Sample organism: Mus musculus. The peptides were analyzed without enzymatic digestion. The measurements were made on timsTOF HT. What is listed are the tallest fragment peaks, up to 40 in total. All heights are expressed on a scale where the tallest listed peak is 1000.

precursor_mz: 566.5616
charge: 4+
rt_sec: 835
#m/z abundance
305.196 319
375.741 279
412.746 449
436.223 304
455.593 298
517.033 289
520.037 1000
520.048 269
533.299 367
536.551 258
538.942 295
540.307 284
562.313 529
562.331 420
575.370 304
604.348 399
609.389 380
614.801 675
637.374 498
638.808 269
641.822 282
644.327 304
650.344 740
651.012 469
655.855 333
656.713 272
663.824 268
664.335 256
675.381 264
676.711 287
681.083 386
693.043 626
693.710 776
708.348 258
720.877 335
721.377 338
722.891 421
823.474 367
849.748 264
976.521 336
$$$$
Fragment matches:
m/z 436.223: y8++
m/z 614.801: y11++ +LED
m/z 664.335: y12++ +V
m/z 720.877: y13++ +I
m/z 650.344: y18+++
m/z 693.043: y19+++ +K
m/z 520.037: y19++++
m/z 823.474: b8
m/z 721.377: y13++ 13C
Potential peptides:
#1 SVKAKTAHIVLEDGTKMKGYS | 0.90
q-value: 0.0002 | From protein: Carbamoyl-phosphate synthase [ammonia], mitochondrial (Cps1, Q8C196) | Protein's organism: Mus musculus | Order not shown by the fragments: S1-V2, A4-H8, L11-D13, G14-S21